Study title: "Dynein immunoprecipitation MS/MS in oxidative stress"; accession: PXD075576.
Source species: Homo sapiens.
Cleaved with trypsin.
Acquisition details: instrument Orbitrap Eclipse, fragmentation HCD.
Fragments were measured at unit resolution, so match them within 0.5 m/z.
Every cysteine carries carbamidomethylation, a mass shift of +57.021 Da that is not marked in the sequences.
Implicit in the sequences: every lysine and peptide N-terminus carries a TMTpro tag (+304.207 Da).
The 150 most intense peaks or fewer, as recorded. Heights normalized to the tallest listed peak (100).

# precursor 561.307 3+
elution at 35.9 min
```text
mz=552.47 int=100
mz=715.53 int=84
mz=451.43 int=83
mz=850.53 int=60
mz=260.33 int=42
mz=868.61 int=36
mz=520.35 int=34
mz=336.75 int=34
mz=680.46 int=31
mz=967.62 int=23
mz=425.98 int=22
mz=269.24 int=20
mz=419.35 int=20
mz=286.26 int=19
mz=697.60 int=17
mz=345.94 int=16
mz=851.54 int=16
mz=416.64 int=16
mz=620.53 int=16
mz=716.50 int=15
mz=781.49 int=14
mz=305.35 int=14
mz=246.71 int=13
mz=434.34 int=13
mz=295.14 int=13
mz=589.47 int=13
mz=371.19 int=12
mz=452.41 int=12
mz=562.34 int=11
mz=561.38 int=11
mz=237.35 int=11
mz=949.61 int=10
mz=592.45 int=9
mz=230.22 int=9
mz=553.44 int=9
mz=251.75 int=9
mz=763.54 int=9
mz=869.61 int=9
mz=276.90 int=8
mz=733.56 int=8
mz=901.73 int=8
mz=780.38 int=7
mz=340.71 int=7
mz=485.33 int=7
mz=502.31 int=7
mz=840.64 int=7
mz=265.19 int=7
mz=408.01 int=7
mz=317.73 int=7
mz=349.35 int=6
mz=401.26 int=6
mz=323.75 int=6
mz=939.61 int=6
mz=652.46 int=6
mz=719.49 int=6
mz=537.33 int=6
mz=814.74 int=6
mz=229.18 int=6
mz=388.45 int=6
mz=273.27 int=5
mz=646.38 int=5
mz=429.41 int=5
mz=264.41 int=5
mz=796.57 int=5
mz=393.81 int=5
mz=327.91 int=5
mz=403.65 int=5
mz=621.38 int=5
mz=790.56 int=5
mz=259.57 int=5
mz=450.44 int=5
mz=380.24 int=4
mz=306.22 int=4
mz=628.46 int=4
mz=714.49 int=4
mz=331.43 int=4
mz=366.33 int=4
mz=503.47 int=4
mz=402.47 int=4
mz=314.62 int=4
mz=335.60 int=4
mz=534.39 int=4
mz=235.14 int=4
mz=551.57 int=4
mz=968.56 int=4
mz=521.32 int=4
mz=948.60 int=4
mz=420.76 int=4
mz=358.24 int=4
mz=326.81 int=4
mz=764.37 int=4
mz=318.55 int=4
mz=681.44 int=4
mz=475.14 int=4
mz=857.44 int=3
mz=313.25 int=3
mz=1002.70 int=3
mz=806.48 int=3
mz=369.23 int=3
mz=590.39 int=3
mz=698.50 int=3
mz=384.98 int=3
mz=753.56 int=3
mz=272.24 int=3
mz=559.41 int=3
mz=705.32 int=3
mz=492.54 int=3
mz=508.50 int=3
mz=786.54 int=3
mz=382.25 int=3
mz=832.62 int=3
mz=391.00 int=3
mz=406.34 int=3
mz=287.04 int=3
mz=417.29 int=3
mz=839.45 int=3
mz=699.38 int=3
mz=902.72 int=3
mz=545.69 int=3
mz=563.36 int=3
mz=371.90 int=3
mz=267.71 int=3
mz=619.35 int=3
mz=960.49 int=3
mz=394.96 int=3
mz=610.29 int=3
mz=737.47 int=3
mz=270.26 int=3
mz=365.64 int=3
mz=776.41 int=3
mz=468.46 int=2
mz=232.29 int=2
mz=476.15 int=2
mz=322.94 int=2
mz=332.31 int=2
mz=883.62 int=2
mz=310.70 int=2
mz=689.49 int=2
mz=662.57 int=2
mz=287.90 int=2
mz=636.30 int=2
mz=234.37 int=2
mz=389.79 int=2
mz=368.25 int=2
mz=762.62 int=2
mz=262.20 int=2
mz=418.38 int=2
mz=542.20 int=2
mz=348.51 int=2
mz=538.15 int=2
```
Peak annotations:
276.90	y2++
419.35	b1
425.98	b5-H2O++
451.43	y1
452.41	y1 isotope
520.35	b2
521.32	b2 isotope
552.47	y2
553.44	y2 isotope
680.46	b3
681.44	b3 isotope
697.60	y3-H2O
715.53	y3
716.50	y3 isotope
781.49	b4
850.53	b5-H2O
851.54	b5-H2O isotope
868.61	b5
869.61	b5 isotope
949.61	b6-H2O
967.62	b6
968.56	b6 isotope
1002.70	y6
Putative IDs:
1. NTCTSVYTK [99%]
Theoretical neutral mass: 1680.9002 Da; Bonds covered: 8 of 8; Organism: Homo sapiens